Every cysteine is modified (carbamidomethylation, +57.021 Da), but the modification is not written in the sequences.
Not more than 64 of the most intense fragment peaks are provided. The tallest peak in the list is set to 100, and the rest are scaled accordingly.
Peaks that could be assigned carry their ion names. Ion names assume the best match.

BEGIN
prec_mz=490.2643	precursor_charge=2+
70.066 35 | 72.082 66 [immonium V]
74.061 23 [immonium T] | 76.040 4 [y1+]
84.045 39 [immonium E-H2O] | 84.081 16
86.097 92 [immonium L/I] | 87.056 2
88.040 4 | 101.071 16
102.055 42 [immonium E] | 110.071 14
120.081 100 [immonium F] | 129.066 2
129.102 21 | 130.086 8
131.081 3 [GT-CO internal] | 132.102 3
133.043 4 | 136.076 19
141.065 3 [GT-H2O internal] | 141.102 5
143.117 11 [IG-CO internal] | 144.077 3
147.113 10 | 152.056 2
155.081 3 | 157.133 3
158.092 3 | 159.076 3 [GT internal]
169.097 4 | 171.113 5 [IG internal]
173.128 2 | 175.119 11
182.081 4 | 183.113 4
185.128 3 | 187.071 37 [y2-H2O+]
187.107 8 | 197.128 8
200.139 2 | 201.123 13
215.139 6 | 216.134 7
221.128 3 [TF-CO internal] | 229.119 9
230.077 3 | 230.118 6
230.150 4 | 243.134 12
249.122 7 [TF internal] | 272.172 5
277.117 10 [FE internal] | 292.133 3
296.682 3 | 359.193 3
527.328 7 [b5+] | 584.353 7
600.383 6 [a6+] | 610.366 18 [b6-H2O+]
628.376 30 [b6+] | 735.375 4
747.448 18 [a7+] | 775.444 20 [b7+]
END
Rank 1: RVIGTTFEG
Reliability: 95%
Molecular formula: C43H70N12O14
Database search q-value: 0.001
Precursor neutral mass: 978.514 Da
Stretches of unproven order: R1-T5

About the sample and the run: Sample from Mus musculus. Experimental condition: strain: NOD; material: pancreatic islets. Enzyme: trypsin. Tandem mass spectra were obtained on timsTOF. Note that fragments of known charge are reported as if singly charged.